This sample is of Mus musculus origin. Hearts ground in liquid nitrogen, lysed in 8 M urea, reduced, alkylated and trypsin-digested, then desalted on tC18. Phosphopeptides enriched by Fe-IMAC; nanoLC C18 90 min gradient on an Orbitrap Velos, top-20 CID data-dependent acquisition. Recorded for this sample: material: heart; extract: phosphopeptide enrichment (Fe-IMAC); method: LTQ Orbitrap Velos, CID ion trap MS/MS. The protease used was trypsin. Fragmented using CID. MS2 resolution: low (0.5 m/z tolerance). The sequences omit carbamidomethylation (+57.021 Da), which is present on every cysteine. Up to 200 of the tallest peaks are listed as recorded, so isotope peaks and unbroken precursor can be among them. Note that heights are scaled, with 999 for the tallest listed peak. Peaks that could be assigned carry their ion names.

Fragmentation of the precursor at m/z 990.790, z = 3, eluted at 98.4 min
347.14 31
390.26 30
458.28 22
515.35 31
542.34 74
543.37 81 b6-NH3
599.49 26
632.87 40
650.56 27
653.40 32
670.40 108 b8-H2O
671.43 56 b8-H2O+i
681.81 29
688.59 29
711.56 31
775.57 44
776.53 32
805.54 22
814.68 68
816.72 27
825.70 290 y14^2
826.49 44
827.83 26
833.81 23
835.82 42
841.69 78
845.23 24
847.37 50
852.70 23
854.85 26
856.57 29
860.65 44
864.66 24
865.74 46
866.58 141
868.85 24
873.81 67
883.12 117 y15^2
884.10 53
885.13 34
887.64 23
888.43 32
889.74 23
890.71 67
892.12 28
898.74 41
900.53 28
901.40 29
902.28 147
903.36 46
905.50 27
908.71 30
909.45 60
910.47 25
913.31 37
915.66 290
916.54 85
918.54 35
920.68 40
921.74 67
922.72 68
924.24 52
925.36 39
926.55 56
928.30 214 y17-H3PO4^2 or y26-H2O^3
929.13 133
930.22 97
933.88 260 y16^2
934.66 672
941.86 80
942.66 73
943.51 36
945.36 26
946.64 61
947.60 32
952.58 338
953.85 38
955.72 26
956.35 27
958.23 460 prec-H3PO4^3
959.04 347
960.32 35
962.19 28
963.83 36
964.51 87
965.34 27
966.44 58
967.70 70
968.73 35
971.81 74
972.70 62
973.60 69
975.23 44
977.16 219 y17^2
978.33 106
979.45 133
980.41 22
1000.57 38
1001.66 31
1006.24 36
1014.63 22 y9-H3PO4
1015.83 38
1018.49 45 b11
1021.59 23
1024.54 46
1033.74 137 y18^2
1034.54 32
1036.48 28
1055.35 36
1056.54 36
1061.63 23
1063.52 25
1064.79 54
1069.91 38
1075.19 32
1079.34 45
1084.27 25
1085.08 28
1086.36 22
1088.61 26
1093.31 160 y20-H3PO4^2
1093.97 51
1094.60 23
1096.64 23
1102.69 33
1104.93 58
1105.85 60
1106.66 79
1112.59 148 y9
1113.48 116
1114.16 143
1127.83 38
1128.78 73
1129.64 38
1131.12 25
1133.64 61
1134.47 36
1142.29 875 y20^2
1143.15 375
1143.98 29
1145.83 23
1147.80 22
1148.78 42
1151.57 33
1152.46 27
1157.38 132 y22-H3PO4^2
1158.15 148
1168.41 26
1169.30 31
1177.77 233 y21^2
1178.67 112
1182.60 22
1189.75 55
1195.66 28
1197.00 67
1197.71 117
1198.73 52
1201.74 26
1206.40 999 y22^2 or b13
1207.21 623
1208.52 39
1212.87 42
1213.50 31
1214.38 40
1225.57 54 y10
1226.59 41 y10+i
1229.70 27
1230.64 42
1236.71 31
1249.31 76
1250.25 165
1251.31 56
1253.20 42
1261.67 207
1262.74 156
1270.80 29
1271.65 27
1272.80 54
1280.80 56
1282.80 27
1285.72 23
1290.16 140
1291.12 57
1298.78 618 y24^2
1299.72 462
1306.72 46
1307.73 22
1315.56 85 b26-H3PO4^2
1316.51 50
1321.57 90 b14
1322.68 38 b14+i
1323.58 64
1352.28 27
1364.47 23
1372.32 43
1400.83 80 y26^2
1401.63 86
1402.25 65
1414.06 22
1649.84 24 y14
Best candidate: GIGFGQGAGCLSTDTGEHLGLQFQQS[Phospho]PK
Match confidence: very high, 99%
Also possible: none close
Mods: phosphorylation on S26 | Chemical formula: C124H193N36O45PS | Share of listed intensity explained: 33% | Bond coverage: 11 of 27 | Source protein: Cysteine and glycine-rich protein 3 (Csrp3, P50462) | Location: 70-97 | Species: Mus musculus